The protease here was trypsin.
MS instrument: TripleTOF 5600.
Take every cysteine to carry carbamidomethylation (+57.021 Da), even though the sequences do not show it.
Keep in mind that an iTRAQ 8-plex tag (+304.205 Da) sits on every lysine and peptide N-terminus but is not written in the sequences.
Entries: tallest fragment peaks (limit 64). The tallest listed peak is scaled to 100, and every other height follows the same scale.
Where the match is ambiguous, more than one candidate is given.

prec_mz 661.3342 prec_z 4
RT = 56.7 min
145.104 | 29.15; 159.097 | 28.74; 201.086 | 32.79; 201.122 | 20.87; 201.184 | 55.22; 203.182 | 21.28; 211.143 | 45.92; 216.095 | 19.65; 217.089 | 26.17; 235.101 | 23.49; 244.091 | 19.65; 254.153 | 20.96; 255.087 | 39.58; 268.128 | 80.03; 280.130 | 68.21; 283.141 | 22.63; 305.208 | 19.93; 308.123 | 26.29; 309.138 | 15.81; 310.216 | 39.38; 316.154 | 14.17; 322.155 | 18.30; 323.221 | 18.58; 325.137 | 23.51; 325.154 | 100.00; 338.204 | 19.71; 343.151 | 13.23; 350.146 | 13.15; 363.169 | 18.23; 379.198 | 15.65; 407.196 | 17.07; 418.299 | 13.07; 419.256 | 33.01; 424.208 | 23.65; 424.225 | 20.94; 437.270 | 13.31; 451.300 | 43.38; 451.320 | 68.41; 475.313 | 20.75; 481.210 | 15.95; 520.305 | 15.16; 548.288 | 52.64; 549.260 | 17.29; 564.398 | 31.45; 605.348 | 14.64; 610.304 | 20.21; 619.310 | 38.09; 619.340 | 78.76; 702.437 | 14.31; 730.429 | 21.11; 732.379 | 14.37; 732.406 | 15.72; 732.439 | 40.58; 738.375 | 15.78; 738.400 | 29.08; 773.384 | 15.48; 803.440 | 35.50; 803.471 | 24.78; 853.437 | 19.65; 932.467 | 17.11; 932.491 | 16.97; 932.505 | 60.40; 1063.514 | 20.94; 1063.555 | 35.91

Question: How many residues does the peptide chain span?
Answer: The peptide has 19 residues.

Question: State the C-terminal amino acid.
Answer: Lysine, symbol K.

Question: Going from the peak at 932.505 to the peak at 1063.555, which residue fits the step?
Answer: Taking the difference yields 131.050, in agreement with methionine (M), residue mass 131.040.

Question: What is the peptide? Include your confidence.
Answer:
- NEAIAEMIASLVNEDGDDK (prob. 99%)

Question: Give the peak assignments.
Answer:
419.256 → b1
451.320 → y1
520.305 → a2
548.288 → b2
619.340 → b3
732.406 → b4
738.400 → y4
803.471 → b5
853.437 → y5
932.505 → b6
1063.555 → b7